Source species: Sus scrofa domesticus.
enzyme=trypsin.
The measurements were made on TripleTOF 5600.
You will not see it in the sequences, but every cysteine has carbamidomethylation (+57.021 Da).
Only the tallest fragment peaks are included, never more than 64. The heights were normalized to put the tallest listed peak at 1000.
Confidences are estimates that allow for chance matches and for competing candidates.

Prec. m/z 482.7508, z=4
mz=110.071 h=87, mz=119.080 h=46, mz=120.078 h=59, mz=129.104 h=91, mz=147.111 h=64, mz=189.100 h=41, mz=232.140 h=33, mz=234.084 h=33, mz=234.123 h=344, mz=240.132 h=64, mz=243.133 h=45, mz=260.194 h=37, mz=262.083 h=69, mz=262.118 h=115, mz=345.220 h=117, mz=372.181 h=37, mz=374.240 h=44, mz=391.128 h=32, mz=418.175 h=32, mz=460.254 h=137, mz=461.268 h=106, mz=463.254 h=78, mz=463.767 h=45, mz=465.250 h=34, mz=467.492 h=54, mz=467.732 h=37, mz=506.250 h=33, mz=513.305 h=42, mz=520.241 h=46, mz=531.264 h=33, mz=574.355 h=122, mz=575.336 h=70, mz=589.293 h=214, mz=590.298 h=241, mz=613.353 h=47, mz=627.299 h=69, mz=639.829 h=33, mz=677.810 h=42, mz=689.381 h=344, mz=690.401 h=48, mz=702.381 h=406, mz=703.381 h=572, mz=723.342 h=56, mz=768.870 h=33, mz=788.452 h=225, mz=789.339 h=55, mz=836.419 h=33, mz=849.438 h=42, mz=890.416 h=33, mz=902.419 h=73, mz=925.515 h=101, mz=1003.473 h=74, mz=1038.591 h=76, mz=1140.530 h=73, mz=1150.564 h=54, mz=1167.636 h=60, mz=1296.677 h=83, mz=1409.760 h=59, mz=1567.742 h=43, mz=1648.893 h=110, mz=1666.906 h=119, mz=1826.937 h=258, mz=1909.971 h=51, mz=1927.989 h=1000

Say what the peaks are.
y1 at 147.111, y2 at 260.194, y3 at 374.240, y4 at 461.268, y5 at 574.355, y6 at 689.381, y7 at 788.452, y8 at 925.515, y8^2 at 463.254, y9 at 1038.591, y10 at 1167.636, y11 at 1296.677, y12 at 1409.760, y14 at 1666.906, y15 at 1826.937, b2 at 262.083, b3 at 391.128, b8 at 1003.473, b9 at 1140.530, b11^2 at 677.810, y11-H2O^2 at 639.829, y14-H2O at 1648.893, b6-H2O^2 at 372.181, b13-H2O^2 at 768.870, int CEK at 418.175, imm. H at 110.071

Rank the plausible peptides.
TCEKLEELHVDLSNIK (99%)